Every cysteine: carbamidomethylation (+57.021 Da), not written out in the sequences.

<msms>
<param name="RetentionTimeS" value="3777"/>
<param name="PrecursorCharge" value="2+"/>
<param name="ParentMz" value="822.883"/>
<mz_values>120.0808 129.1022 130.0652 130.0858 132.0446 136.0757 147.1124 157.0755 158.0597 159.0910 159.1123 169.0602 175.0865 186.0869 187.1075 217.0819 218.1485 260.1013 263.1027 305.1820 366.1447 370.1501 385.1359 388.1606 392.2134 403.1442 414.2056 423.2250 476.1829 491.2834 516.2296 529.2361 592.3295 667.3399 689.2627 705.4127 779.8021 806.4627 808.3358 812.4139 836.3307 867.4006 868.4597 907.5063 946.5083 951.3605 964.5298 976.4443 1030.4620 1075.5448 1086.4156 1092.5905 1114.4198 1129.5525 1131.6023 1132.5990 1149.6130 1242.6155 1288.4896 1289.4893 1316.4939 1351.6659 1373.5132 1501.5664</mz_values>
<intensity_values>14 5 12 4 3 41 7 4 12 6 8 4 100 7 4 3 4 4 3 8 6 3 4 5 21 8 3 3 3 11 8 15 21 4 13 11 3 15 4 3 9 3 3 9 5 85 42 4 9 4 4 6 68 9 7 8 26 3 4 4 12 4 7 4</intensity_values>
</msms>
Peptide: [+42.0106]-SSGEIVYCGQVFEK (confidence 70%)
Observed mass: 1643.751 Da
Assignments:
120.0808: imm(F)
129.1022: y1-H2O
130.0858: y1-NH3
136.0757: imm(Y)
147.1124: y1
217.0819: b2
385.1359: b4-H2O
403.1442: b4
423.2250: y3
516.2296: b5
867.4006: y7
1030.4620: y8
1242.6155: y10

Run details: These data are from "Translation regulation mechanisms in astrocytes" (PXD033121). Species of origin: Mus musculus. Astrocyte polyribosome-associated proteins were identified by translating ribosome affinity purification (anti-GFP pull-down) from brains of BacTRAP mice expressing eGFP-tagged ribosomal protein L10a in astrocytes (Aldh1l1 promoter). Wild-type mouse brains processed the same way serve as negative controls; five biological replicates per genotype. Proteins were cut into peptides with trypsin. Spectra from Q Exactive HF, fragmentation method HCD.